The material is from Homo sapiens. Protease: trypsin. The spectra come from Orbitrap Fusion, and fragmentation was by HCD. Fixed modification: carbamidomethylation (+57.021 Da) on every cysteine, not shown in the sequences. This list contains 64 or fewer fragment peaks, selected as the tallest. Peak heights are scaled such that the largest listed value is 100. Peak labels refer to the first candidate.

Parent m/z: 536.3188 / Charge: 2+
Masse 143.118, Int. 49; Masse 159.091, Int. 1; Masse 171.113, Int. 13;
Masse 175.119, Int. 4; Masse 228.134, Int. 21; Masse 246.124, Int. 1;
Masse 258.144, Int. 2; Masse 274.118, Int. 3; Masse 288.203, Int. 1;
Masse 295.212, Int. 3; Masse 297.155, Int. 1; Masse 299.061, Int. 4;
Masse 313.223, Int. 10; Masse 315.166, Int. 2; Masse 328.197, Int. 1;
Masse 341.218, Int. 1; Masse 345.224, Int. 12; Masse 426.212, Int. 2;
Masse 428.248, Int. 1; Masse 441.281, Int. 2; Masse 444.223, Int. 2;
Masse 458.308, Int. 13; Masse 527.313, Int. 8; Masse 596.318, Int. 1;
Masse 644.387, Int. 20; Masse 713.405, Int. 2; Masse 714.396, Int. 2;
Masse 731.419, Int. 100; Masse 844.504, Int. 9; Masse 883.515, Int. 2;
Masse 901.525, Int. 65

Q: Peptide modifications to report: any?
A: None.

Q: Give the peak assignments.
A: 731.419 -> y6, 901.525 -> y8, 143.118 -> a2, 228.134 -> b3, 644.387 -> y5, 458.308 -> y4, 171.113 -> b2, 345.224 -> y3, 313.223 -> a4, 844.504 -> y7, 527.313 -> p-H2O^2, 175.119 -> y1, 274.118 -> int(SW), 713.405 -> y6-H2O, 258.144 -> int(GIS), 883.515 -> y8-H2O, 444.223 -> int(GISW), 714.396 -> y6-NH3, 441.281 -> y4-NH3, 159.091 -> imm W, 328.197 -> y3-NH3, 596.318 -> b6-H2O, 288.203 -> y2, 341.218 -> b4, 428.248 -> b5, 246.124 -> int(SW-CO)

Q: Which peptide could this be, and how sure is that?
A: GLGISWLGLR, 99%

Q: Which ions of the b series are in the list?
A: b2, b3, b4 and b5.